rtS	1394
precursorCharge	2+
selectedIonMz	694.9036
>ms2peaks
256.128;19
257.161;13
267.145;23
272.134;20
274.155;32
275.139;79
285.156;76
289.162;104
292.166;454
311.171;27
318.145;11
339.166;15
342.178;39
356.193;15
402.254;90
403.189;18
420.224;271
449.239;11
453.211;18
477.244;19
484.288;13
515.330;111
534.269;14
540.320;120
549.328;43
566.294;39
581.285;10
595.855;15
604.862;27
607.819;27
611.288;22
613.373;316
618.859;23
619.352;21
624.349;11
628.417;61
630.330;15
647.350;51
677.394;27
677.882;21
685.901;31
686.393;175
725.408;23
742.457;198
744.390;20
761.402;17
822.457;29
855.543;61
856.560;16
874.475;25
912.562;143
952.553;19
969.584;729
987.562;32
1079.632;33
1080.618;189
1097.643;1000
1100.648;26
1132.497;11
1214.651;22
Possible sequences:
1. YKQGGINLLINR (confident)
PTMs: none | Theoretical neutral mass: 1387.7936 Da | Explained intensity: 86% | Cleavages seen: 10 of 11 | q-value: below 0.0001 | Protein match: 4-hydroxyphenylpyruvate dioxygenase (hppD, Q1D8M0) | Position in protein: 50-61 | Organism: Myxococcus xanthus | Residues whose order the peaks leave open: N11-R12
Fragment matches:
y10	1097.643
y9	969.584
b2	292.166
y11²⁺	613.373
b3	420.224
y6	742.457
y10-NH3	1080.618
prec-NH3²⁺	686.393
y8	912.562
y4	515.330
y2	289.162
b2-NH3	275.139
int. GIN	285.156
y5	628.417
y7	855.543
b6	647.350
y10²⁺	549.328
int. GGIN	342.178
b9	987.562
b2-H2O	274.155
prec-H2O²⁺	685.901
y11-NH3²⁺	604.862
b10	1100.648
b8	874.475
a6	619.352
y2-NH3	272.134
b4	477.244
y9-NH3	952.553
b7	761.402
b6-NH3	630.330
int. QGGI	356.193
b5	534.269
int. KQ	257.161

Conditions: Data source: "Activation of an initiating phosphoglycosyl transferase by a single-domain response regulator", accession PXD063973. Species sampled: Myxococcus xanthus DK 1622. Recorded for this sample: strain: DK1622 background; material: cells. Cleavage enzyme: trypsin. Fragmentation: HCD; instrument: Orbitrap Exploris 480.